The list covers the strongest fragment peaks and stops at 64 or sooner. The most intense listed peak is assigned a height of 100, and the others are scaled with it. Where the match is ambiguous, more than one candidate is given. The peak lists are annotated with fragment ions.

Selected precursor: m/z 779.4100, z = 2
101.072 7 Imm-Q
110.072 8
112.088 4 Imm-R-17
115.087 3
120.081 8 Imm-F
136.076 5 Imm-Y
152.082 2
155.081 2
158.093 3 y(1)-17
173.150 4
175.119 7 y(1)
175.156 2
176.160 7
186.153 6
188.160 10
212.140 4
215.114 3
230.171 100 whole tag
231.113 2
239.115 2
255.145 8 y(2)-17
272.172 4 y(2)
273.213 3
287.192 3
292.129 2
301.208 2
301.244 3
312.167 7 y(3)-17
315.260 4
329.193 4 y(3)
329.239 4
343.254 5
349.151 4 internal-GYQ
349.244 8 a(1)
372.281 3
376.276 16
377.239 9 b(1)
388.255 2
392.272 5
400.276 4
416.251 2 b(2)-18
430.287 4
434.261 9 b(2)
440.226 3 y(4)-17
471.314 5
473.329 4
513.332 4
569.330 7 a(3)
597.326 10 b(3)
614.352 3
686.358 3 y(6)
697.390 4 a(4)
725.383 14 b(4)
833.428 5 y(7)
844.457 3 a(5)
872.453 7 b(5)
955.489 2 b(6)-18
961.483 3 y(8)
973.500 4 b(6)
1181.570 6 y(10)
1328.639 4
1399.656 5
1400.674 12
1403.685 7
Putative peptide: (+229.16)-FGYQFTQQGPR
ID confidence: confident, 99%
Could also be: none
Calculated monoisotopic mass: 1556.7939 Da
Mass error: +7.4 ppm
Intensity explained: 62%
Bond coverage: 9 of 10
Source protein: Tropomodulin-3 (Tmod3, Q9JHJ0)
Protein positions: 318-328
Protein's organism: Mus musculus
Observed mass: 1556.805 Da

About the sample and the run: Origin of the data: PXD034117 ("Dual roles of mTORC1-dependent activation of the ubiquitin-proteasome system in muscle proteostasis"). The sample material stems from Mus musculus. Experimental condition: material: skeletal muscle. Cleavage enzyme: trypsin. Note that the instrument was Q Exactive HF.